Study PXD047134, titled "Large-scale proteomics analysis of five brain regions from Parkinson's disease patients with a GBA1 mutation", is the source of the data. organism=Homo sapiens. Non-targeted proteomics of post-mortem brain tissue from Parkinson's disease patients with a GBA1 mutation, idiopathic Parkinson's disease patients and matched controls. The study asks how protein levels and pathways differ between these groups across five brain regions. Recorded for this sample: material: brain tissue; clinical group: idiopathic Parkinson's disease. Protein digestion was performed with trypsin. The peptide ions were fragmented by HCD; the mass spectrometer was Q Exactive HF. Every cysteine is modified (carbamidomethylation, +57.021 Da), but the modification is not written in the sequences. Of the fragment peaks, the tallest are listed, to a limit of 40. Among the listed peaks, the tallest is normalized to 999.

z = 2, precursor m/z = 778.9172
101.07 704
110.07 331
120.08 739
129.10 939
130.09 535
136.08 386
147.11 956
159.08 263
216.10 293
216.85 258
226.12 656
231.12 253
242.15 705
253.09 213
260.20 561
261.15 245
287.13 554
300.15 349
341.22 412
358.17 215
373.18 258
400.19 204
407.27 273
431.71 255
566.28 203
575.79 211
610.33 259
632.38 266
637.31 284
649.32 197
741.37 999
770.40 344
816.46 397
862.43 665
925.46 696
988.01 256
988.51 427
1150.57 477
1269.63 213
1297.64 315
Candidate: NREPLMPSPQFIK [confident, 99%]
Monoisotopic mass: 1555.8181 Da | Precursor error: +1.1 ppm | Matched intensity: 60% | Source protein: Mitochondrial import receptor subunit TOM70 (TOMM70, O94826) | Location: 246-258 | Protein's organism: Homo sapiens | Measured neutral mass: 1555.820 Da | Stretches of unproven order: N1-E3, P4-L5, P7-S8, P9-Q10
Annotation:
- y_1, 147.11
- y_2, 260.20
- y_3, 407.27
- y_5, 632.38
- y_7, 816.46
- b_3, 400.19
- b_5, 610.33
- b_6, 741.37
- b_8, 925.46
- b_10, 1150.57
- b_10^2, 575.79
- b_11, 1297.64
- b_11^2, 649.32
- y_1-18, 129.10
- y_1-17, 130.09
- precursor-17^2, 770.40
- int PQ, 226.12
- int PQF, 373.18
- immonium Q, 101.07
- immonium F, 120.08